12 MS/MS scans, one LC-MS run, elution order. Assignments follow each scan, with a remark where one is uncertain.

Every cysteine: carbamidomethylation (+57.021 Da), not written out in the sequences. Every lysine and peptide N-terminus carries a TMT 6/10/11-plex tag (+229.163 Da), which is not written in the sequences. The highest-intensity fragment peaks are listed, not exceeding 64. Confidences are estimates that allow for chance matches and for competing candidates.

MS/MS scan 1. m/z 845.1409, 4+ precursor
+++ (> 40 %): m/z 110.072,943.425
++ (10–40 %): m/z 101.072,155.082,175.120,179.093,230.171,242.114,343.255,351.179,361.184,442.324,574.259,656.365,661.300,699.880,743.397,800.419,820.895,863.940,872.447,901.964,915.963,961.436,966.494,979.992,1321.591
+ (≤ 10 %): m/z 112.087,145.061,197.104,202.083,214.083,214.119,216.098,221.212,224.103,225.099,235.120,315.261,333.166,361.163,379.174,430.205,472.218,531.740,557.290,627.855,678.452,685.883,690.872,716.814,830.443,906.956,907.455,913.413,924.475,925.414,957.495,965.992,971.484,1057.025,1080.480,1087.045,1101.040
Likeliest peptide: LVPRPGSGSSSGSSNSGSQPGSHPGSQSGS[Phospho]GER, 0.85; LVPRPGSGSSSGSSNSGSQPGSHPGSQS[Phospho]GSGER, 0.10
The doubt is over which residue is modified.
Annotated peaks (best match): 175.120 is y1, 361.184 is y3, 343.255 is b1, 442.324 is b2, 627.855 is b11++, 656.365 is b12++, 699.880 is b13++, 743.397 is b14++, 800.419 is b15++, 872.447 is b17++, 915.963 is b18++, 979.992 is b19++, 1057.025 is b21++, 430.205 is y4-H3PO4, 574.259 is y6-H3PO4, 943.425 is y10-H3PO4, 472.218 is y10-H3PO4++, 1080.480 is y11-H3PO4, 1321.591 is y14-H3PO4, 661.300 is y14-H3PO4++, 678.452 is b4-NH3, 690.872 is b13-H2O++, 863.940 is b17-NH3++, 906.956 is b18-H2O++, 907.455 is b18-NH3++, 971.484 is b19-NH3++, 315.261 is a1, 145.061 is internal-GS, 155.082 is internal-PG, 197.104 is internal-SH-CO, 202.083 is internal-SN, 216.098 is internal-SQ, 224.103 is internal-PGS-H2O, 225.099 is internal-SH, 235.120 is internal-HP, 242.114 is internal-PGS, 379.174 is internal-PGSH, 101.072 is imm(Q), 110.072 is imm(H), 112.087 is imm(R-NH3), 230.171 is cleaved tag

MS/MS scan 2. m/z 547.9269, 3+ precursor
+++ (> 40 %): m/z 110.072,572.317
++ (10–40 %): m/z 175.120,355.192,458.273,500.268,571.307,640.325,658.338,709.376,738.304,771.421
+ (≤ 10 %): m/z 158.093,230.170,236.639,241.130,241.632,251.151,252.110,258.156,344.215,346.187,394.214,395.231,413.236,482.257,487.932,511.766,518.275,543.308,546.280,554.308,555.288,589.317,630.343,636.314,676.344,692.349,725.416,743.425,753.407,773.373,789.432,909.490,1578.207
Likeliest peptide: GGSSAS[Phospho]LHNSLM[Oxidation]R, 0.80; GGS[Phospho]SASLHNSLM[Oxidation]R, 0.15
The doubt is over which residue is modified.
Annotated peaks (best match): 175.120 is y1, 636.314 is y5, 773.373 is y6, 344.215 is b2, 518.275 is b4, 589.317 is b5, 158.093 is y1-NH3, 258.156 is y2-CH4SO, 458.273 is y4-CH4SO, 572.317 is y5-CH4SO, 709.376 is y6-CH4SO, 413.236 is b3-H2O, 500.268 is b4-H2O, 571.307 is b5-H2O, 658.338 is b6-H3PO4, 738.304 is b6-H2O, 771.421 is b7-H3PO4, 511.766 is b9-H3PO4++, 555.288 is b10-H3PO4++, 251.151 is internal-LH, 252.110 is internal-HN, 110.072 is imm(H), 230.170 is cleaved tag

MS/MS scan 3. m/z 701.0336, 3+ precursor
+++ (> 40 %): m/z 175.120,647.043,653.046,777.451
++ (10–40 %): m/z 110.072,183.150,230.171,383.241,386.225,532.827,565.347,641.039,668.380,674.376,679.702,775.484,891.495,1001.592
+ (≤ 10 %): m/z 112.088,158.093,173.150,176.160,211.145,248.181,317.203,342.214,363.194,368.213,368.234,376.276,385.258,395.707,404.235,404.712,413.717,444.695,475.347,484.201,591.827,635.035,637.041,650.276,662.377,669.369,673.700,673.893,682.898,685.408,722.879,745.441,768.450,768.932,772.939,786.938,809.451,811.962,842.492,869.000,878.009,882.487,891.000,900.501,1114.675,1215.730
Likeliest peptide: SS[Phospho]PSHTISRPIPM[Oxidation]PIR, 0.85
Annotated peaks: 175.120 is y1, 385.258 is y3, 809.451 is y14++, 317.203 is b1, 484.201 is b2, 158.093 is y1-NH3, 368.234 is y3-NH3, 565.347 is y5-CH4SO, 775.484 is y7-CH4SO, 777.451 is y14-CH4SO++, 386.225 is b2-H3PO4, 650.276 is b4-H2O, 404.712 is b6-H3PO4++, 444.695 is b6-H2O++, 668.380 is p-H3PO4+++, 679.702 is p-CH4SO+++, 110.072 is imm(H), 112.088 is imm(R-NH3), 230.171 is cleaved tag

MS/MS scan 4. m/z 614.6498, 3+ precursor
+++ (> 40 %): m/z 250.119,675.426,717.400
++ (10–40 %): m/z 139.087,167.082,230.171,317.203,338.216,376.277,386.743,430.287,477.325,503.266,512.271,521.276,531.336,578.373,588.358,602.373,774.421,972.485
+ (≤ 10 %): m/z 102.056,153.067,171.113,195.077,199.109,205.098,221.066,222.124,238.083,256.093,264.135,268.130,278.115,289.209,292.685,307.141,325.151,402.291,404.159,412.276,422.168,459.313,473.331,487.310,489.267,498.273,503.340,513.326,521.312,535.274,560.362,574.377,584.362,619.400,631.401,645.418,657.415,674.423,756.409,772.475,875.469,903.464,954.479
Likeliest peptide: SITADGES[Phospho]PPTTK, 0.99
Annotated peaks: 376.277 is y1, 477.325 is y2, 578.373 is y3, 675.426 is y4, 338.216 is y4++, 772.475 is y5, 386.743 is y5++, 317.203 is b1, 430.287 is b2, 531.336 is b3, 602.373 is b4, 717.400 is b5, 774.421 is b6, 903.464 is b7, 459.313 is y2-H2O, 560.362 is y3-H2O, 657.415 is y4-H2O, 412.276 is b2-H2O, 513.326 is b3-H2O, 584.362 is b4-H2O, 756.409 is b6-H2O, 972.485 is b8-H3PO4, 289.209 is a1, 402.291 is a2, 503.340 is a3, 574.377 is a4, 875.469 is a7, 171.113 is internal-PT-CO, 199.109 is internal-PT, 102.056 is imm(E), 230.171 is cleaved tag

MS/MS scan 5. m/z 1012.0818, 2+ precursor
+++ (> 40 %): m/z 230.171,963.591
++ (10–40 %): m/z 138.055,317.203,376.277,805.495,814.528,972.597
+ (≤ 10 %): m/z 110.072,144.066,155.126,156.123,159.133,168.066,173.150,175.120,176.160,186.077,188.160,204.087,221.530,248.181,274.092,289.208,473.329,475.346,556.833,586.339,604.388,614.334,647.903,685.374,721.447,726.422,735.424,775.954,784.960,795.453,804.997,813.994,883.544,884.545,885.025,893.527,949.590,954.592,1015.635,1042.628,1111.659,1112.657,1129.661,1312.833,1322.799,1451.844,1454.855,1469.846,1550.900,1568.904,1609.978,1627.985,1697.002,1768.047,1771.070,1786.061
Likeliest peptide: SPAEAKS[Phospho]PIEVK, 0.99
Annotated peaks: 376.277 is y1, 475.346 is y2, 604.388 is y3, 814.528 is y5, 317.203 is b1, 614.334 is b4, 685.374 is b5, 1042.628 is b6, 883.544 is y6-H3PO4, 804.997 is y11-H3PO4++, 1111.659 is b7-H3PO4, 289.208 is a1, 586.339 is a4, 230.171 is cleaved tag, 1112.657 is b7-H3PO4 iso1

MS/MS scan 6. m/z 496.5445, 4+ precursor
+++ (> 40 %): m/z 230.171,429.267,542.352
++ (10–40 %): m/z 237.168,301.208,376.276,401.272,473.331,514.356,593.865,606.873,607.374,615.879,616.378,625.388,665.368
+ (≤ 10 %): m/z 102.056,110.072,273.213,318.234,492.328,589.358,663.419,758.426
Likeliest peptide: AQIITEKTS[Phospho]PK, 0.50; AQIITEKT[Phospho]SPK, 0.25; AQIIT[Phospho]EKTSPK, 0.20
The doubt is over which residue is modified.
Annotated peaks (best match): 376.276 is y1, 473.331 is y2, 237.168 is y2++, 301.208 is b1, 429.267 is b2, 542.352 is b3, 615.879 is y7-H3PO4++, 663.419 is b8-H2O++, 273.213 is a1, 401.272 is a2, 514.356 is a3, 102.056 is imm(E), 230.171 is cleaved tag, 616.378 is y7-H3PO4++ iso1

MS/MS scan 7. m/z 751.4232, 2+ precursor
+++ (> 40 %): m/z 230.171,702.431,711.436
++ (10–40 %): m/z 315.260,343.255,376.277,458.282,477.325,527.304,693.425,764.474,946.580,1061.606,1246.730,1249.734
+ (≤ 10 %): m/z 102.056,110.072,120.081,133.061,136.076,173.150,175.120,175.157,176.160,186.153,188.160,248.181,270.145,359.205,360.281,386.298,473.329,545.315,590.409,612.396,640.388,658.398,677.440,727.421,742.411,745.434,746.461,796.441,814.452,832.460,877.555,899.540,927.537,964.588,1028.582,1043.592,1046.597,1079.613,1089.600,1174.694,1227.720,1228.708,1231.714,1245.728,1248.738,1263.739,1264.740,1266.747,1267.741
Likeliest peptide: IDS[Phospho]ISSLTK, 0.90; IDSIS[Phospho]SLTK, 0.10
The doubt is over which residue is modified.
Annotated peaks (best match): 376.277 is y1, 477.325 is y2, 590.409 is y3, 677.440 is y4, 764.474 is y5, 877.555 is y6, 343.255 is b1, 458.282 is b2, 746.461 is y5-H2O, 946.580 is y7-H3PO4, 1061.606 is y8-H3PO4, 527.304 is b3-H3PO4, 640.388 is b4-H3PO4, 727.421 is b5-H3PO4, 814.452 is b6-H3PO4, 927.537 is b7-H3PO4, 1028.582 is b8-H3PO4, 315.260 is a1, 702.431 is p-H3PO4++, 742.411 is p-H2O++, 230.171 is cleaved tag

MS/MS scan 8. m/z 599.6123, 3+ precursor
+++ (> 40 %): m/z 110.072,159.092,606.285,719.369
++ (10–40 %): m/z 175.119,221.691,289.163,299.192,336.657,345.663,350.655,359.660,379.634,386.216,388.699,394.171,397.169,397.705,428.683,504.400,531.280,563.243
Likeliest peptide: S[Phospho]PSHSSWLSTEGGR, 0.99
Annotated peaks: 175.119 is y1, 289.163 is y3, 606.285 is y6, 719.369 is y7, 397.169 is b1, 359.660 is b4++, 563.243 is b3-H2O, 350.655 is b4-H2O++, 394.171 is b5-H2O++, 397.705 is b6-H3PO4++, 110.072 is imm(H), 159.092 is imm(W)

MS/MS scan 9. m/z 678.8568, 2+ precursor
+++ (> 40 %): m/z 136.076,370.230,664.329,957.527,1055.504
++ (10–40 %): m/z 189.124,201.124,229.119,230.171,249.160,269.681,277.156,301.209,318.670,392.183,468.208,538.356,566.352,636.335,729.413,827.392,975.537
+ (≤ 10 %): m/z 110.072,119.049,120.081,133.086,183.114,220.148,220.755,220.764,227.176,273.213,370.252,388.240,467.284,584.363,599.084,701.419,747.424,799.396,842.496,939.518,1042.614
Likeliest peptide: AS[Phospho]PVYLDILG, 0.99
Annotated peaks: 189.124 is y2, 301.209 is b1, 468.208 is b2, 664.329 is b4, 827.392 is b5, 1055.504 is b7, 370.230 is b2-H3PO4, 467.284 is b3-H3PO4, 566.352 is b4-H3PO4, 729.413 is b5-H3PO4, 842.496 is b6-H3PO4, 957.527 is b7-H3PO4, 273.213 is a1, 636.335 is a4, 799.396 is a5, 201.124 is internal-LD-CO, 227.176 is internal-IL, 229.119 is internal-LD, 249.160 is internal-YL-CO, 277.156 is internal-YL, 392.183 is internal-YLD, 136.076 is imm(Y), 230.171 is cleaved tag

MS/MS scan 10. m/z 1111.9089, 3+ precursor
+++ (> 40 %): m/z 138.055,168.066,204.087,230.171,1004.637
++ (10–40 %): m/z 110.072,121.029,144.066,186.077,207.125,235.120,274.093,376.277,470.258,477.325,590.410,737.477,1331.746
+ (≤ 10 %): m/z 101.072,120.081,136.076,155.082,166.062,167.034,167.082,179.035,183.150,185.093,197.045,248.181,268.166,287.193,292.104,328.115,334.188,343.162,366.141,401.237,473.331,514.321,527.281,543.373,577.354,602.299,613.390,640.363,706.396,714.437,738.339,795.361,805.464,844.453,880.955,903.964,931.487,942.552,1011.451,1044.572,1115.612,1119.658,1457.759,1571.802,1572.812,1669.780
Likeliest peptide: GNS[Phospho]GLGFSIAGGIDNPHVPDDPGIFITK, 0.99
Annotated peaks: 376.277 is y1, 477.325 is y2, 590.410 is y3, 737.477 is y4, 1004.637 is y7, 1119.658 is y8, 1331.746 is y10, 287.193 is b1, 401.237 is b2, 738.339 is b5, 795.361 is b6, 1669.780 is b15, 470.258 is b3-H3PO4, 527.281 is b4-H3PO4, 640.363 is b5-H3PO4, 844.453 is b7-H3PO4, 931.487 is b8-H3PO4, 1011.451 is b8-H2O, 1044.572 is b9-H3PO4, 1115.612 is b10-H3PO4, 1457.759 is b14-H3PO4, 1571.802 is b15-H3PO4, 268.166 is internal-PGI, 328.115 is internal-PDD, 334.188 is internal-PHV, 343.162 is internal-IDN, 110.072 is imm(H), 120.081 is imm(F), 230.171 is cleaved tag, 1572.812 is b15-H3PO4 iso1

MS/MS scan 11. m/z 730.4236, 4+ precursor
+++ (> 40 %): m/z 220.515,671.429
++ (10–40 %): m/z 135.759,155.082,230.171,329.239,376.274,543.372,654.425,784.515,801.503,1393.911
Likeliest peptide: VITQIPGATS[Phospho]PGKVETPSLQK, 0.45; VITQIPGATSPGKVET[Phospho]PSLQK, 0.35; VITQIPGAT[Phospho]SPGKVETPSLQK, 0.10
The doubt is over which residue is modified.
Annotated peaks (best match): 376.274 is y1, 801.503 is y5, 329.239 is b1, 543.372 is b3, 671.429 is b4, 784.515 is b5, 155.082 is internal-PG, 230.171 is cleaved tag

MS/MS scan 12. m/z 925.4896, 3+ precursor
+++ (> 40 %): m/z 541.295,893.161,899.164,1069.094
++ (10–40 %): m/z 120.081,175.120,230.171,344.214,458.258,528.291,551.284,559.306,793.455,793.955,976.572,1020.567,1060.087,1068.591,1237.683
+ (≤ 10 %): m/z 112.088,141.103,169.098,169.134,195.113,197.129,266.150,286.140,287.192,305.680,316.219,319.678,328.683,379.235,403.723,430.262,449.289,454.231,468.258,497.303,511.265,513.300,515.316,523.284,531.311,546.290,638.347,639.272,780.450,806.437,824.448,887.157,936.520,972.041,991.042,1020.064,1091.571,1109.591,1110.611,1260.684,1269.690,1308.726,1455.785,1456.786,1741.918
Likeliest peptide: GGNT[Phospho]PPALGDLFAGGFPVLRPAGQR, 0.90
Annotated peaks: 175.120 is y1, 528.291 is y5, 497.303 is y9++, 793.455 is y15++, 1020.064 is y20++, 1068.591 is y21++, 287.192 is b1, 344.214 is b2, 458.258 is b3, 639.272 is b4, 511.265 is y5-NH3, 780.450 is y7-NH3, 976.572 is y9-NH3, 1237.683 is y12-NH3, 1308.726 is y13-NH3, 1455.785 is y14-NH3, 1060.087 is y21-NH3++, 541.295 is b4-H3PO4, 638.347 is b5-H3PO4, 806.437 is b7-H3PO4, 1091.571 is b10-H3PO4, 316.219 is a2, 430.262 is a3, 141.103 is internal-PA-CO, 169.098 is internal-PA, 169.134 is internal-PV-CO, 195.113 is internal-PP, 197.129 is internal-PV, 266.150 is internal-PPA, 286.140 is internal-LGD, 379.235 is internal-PPAL, 454.231 is internal-PALGD, 551.284 is internal-PPALGD, 112.088 is imm(R-NH3), 120.081 is imm(F), 230.171 is cleaved tag, 793.955 is y15++ iso1, 1456.786 is y14-NH3 iso1

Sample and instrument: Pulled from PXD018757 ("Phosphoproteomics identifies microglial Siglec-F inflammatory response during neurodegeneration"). The specimen is from Mus musculus. Recorded for this sample: method: TMT labelled, phosphopeptide enrichment, LC-MS/MS. Protease used: trypsin. Fragmentation method: HCD.